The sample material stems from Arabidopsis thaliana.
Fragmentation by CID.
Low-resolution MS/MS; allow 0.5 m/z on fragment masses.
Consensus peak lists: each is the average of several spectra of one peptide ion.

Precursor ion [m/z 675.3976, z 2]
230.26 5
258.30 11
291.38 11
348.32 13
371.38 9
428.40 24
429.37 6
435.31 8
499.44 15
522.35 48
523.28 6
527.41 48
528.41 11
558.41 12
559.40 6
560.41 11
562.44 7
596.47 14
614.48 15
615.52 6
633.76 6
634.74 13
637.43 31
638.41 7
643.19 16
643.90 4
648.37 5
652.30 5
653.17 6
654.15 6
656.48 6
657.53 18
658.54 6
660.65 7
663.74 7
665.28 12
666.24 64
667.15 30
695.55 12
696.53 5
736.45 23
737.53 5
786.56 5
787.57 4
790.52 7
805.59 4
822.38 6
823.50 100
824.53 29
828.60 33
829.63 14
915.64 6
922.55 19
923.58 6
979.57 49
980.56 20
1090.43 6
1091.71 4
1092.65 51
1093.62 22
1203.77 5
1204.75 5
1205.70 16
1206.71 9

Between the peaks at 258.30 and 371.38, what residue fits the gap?
Difference 113.08, in line with leucine or isoleucine (L/I) (residue mass 113.08).

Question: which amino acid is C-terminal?
Residue: lysine (K).

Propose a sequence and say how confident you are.
[iTRAQ4plex]-IIGVSVDSSGK[iTRAQ4plex] - confident, 99%

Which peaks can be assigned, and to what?
a1	230.26
b1	258.30
y1	291.38
y2	348.32
b2	371.38
b3	428.40
b3 isotope	429.37
y3	435.31
a4	499.44
y4	522.35
y4 isotope	523.28
b4	527.41
b4 isotope	528.41
b5-H2O	596.47
b5	614.48
b5 isotope	615.52
y5	637.43
y5 isotope	638.41
precursor-H2O^2	666.24
b6-H2O	695.55
y6	736.45
y6 isotope	737.53
y7-H2O	805.59
y7	823.50
y7 isotope	824.53
b7	828.60
b7 isotope	829.63
b8	915.64
y8	922.55
y8 isotope	923.58
y9	979.57
y9 isotope	980.56
y10	1092.65
y10 isotope	1093.62